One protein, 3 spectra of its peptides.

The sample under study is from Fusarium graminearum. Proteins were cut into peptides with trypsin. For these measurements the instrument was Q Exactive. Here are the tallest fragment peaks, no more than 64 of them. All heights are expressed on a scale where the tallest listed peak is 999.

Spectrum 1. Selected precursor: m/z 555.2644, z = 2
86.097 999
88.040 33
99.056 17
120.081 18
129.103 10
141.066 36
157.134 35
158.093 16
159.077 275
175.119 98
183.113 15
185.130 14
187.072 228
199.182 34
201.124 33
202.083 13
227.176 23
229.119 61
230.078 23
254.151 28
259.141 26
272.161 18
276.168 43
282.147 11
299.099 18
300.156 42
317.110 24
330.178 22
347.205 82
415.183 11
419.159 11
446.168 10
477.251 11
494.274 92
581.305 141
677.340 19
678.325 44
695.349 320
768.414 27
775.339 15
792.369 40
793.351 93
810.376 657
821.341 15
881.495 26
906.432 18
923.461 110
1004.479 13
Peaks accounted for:
175.119: y1
276.168: y2
347.205: y3
494.274: y4
581.305: y5
695.349: y6
810.376: y7
923.461: y8
187.072: b2
300.156: b3
415.183: b4
158.093: y1-NH3
259.141: y2-NH3
330.178: y3-NH3
477.251: y4-NH3
677.340: y6-H2O
678.325: y6-NH3
792.369: y7-H2O
793.351: y7-NH3
906.432: y8-NH3
282.147: b3-H2O
88.040: a1
159.077: a2
272.161: a3
157.134: internal AI-CO
185.130: internal AI
201.124: internal ID-CO
202.083: internal NS
229.119: internal ID
230.078: internal DN
299.099: internal DNS-H2O
317.110: internal DNS
86.097: immonium L/I
120.081: immonium F
Peptide call: DAIDNSFATR
Match confidence: almost certain, 99%

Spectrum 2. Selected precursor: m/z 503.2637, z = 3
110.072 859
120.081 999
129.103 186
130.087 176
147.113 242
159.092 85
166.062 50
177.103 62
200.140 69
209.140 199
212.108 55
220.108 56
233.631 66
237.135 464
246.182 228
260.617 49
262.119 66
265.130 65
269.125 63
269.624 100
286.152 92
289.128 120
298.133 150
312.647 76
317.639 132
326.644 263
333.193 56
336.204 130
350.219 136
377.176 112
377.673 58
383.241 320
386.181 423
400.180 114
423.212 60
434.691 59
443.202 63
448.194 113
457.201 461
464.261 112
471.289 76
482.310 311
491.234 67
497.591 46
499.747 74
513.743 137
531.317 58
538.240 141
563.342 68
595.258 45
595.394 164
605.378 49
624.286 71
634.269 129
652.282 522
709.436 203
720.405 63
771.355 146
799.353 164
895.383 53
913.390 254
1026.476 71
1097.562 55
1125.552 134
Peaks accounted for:
147.113: y1
246.182: y2
383.241: y3
482.310: y4
595.394: y5
709.436: y6
286.152: b2
423.212: b3
212.108: b3(2+)
538.240: b4
269.624: b4(2+)
595.258: b5
298.133: b5(2+)
652.282: b6
326.644: b6(2+)
799.353: b7
400.180: b7(2+)
913.390: b8
457.201: b8(2+)
1026.476: b9
513.743: b9(2+)
1125.552: b10
129.103: y1-H2O
130.087: y1-NH3
269.125: b2-NH3
260.617: b4-H2O(2+)
289.128: b5-H2O(2+)
634.269: b6-H2O
317.639: b6-H2O(2+)
895.383: b8-H2O
448.194: b8-H2O(2+)
624.286: a6
771.355: a7
497.591: p-NH3(3+)
209.140: internal VH-CO
237.135: internal VH
262.119: internal FN
336.204: internal VHV
350.219: internal IVH
464.261: internal NIVH
110.072: immonium H
120.081: immonium F
Peptide call: ERHDGGFNIVHVK
Match confidence: almost certain, 99%

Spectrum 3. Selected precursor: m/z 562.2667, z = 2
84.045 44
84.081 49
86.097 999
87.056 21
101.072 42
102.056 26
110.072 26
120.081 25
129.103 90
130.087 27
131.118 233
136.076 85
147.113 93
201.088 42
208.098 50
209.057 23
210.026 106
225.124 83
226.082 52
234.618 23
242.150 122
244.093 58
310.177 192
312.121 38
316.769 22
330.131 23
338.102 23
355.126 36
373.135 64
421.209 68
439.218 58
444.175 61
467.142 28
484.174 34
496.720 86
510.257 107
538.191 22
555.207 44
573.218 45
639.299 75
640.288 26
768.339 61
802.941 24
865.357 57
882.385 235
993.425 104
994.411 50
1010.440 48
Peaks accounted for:
147.113: y1
310.177: y2
439.218: y3
510.257: y4
639.299: y5
768.339: y6
882.385: y7
1010.440: y8
242.150: b2
129.103: y1-H2O
130.087: y1-NH3
421.209: y3-H2O
865.357: y7-NH3
993.425: y8-NH3
496.720: y8-H2O(2+)
225.124: b2-NH3
201.088: internal EA
226.082: internal NE-H2O
244.093: internal NE
312.121: internal EEA-H2O
330.131: internal EEA
355.126: internal NEE-H2O
373.135: internal NEE
444.175: internal NEEA
84.045: immonium E-H2O
84.081: immonium K-NH3
86.097: immonium L/I
87.056: immonium N
101.072: immonium Q
102.056: immonium E
136.076: immonium Y
Peptide call: IQNEEAEYK
Match confidence: almost certain, 99%

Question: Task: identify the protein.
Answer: 40S ribosomal protein S4 (FUG_LOCUS55317, A0A4E9D9E9, Gibberella zeae).

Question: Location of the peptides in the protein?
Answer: IQNEEAEYK (754-762), ERHDGGFNIVHVK (839-851), DAIDNSFATR (852-861).

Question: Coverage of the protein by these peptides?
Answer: They account for 32 of the protein's 901 residues (4%).